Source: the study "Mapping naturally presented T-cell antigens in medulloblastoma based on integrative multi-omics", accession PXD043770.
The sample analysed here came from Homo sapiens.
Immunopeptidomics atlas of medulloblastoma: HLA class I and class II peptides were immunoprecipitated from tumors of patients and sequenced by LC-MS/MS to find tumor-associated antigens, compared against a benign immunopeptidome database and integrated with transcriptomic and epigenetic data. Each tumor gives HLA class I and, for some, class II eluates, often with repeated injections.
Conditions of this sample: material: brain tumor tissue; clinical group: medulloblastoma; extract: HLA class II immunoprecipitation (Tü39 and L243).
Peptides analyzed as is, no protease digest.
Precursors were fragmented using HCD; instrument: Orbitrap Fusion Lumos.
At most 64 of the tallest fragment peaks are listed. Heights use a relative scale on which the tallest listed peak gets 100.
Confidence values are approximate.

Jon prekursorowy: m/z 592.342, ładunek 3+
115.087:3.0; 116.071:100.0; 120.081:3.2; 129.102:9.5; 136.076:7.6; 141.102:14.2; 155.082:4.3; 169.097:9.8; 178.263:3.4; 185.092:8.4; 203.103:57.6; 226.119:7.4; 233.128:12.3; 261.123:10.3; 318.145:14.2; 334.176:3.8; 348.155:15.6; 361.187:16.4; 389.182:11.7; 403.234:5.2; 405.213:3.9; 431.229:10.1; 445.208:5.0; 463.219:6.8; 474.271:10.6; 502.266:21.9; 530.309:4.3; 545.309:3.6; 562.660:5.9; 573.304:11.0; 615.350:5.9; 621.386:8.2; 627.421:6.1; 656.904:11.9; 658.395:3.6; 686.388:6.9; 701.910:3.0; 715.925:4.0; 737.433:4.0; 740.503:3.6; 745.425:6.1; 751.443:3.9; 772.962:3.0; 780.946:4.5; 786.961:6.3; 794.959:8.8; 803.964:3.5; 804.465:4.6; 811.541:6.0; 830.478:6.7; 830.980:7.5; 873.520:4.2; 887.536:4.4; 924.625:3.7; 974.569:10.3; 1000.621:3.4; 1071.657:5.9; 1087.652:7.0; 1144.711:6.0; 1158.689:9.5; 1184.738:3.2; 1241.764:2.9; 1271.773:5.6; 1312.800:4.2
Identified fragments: y1 +P (116.071), y2 +S (203.103), y4 +PY (463.219), y15²⁺ (803.964), b2 +AP (169.097), b3 +G (226.119), b4 +Y (389.182), b5 +L (502.266), b6 +A (573.304), b7 +I (686.388), b13 (1312.800), b13²⁺ (656.904), b15²⁺ +PY (786.961), b16²⁺ +S (830.478), y2-H2O (185.092), y3-H2O (348.155), y4-H2O (445.208), y15-H2O²⁺ (794.959), a2 (141.102), a4 (361.187), a5 (474.271), a6 (545.309), a7 (658.395), int(PG) (155.082), int(PY-CO) (233.128), int(PY) (261.123), int(PGY) (318.145), int(GYL) (334.176), int(GYLA) (405.213), int(PGYL) (431.229), int(PGYLAI) (615.350), Y immonium (136.076), y15²⁺ iso1 (804.465), b16²⁺ iso1 (830.980)
Proposed sequence: APGYLAITKKVAVPYSP (firm, 98%)
PTMs: none
Formula: C85H135N19O22
Matched intensity: 74%
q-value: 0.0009
Source protein: Carboxypeptidase E (CPE, P16870)
Protein's organism: Homo sapiens
Order not shown by the fragments: A1-P2, T8-V13, P14-Y15